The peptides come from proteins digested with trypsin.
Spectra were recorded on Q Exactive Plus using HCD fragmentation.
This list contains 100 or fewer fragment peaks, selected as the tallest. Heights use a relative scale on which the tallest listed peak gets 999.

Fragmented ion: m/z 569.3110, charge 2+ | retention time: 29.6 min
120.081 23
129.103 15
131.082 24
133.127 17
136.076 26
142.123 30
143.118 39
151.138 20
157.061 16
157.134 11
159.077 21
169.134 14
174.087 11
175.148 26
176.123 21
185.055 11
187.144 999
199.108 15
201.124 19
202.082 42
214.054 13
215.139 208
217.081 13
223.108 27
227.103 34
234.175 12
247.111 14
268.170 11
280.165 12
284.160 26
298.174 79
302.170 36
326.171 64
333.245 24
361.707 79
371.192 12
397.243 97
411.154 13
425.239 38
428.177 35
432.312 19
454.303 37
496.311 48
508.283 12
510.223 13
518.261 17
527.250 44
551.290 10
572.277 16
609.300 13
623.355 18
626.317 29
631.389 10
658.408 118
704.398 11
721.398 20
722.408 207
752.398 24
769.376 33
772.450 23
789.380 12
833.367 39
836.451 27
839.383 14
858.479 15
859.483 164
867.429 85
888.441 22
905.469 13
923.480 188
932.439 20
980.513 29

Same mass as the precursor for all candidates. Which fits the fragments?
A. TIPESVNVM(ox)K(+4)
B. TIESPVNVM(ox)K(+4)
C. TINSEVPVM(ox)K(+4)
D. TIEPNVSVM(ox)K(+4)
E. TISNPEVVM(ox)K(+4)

Candidate E, TISNPEVVM(ox)K(+4). Compare the matched b and y ions: 5 for A, 5 for B, 7 for C, 5 for D and 10 for E.

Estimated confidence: 99%
Fragment annotation:
187.144 → a(2)
215.139 → b(2)
722.408 → y(6)
923.480 → y(8)
859.483 → y(8)-CH4SO
658.408 → y(6)-CH4SO
397.243 → y(3)
361.707 → y(6)++
298.174 → y(2)
326.171 → int(PEV)
496.311 → y(4)
202.082 → int(SN)
425.239 → int(PEVV)
302.170 → b(3)
428.177 → int(SNPE)
227.103 → int(PE)
836.451 → y(7)
284.160 → b(3)-H2O
333.245 → y(3)-CH4SO
772.450 → y(7)-CH4SO
151.138 → y(1)
201.124 → int(IS)
432.312 → y(4)-CH4SO
133.127 → y(1)-H2O
572.277 → int(PEVVM(ox))
199.108 → int(PE-CO)
247.111 → int(VM(ox))
905.469 → y(8)-H2O
280.165 → y(2)-H2O
234.175 → y(2)-CH4SO
174.087 → int(SN-CO)
704.398 → y(6)-H2O